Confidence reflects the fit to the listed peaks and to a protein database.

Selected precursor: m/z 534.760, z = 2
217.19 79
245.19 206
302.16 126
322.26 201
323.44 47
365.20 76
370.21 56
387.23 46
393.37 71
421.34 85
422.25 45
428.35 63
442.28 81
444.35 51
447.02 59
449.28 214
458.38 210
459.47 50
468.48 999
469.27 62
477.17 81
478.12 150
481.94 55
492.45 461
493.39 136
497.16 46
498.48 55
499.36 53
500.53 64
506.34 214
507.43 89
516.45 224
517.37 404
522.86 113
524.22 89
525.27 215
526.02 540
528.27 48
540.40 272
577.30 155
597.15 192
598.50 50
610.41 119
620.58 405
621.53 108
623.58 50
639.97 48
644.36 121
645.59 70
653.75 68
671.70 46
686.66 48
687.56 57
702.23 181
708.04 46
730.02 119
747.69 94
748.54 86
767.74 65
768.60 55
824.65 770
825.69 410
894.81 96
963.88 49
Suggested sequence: DEGFQGLFR [0.99]
Mods: none | Matched intensity: 50% | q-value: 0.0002 | Observed mass: 1067.505 Da
Peak labels: {"217.19": "a2", "245.19": "b2", "302.16": "b3", "322.26": "y2", "449.28": "b4", "468.48": "y8-H2O(2+)", "492.45": "y4", "493.39": "y4 isotope", "526.02": "p-H2O(2+)", "577.30": "b5", "620.58": "y5", "621.53": "y5 isotope", "824.65": "y7", "825.69": "y7 isotope"}

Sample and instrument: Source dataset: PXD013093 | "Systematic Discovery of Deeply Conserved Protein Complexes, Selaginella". Sample origin: Selaginella moellendorffii. The sample: run type: fraction series; material: green tissue; extract: native protein extract, size exclusion chromatography; fraction: SEC fraction 03. Digestion protease: trypsin. Source instrument: Orbitrap Fusion Lumos. Fragment tolerance: 0.5 m/z.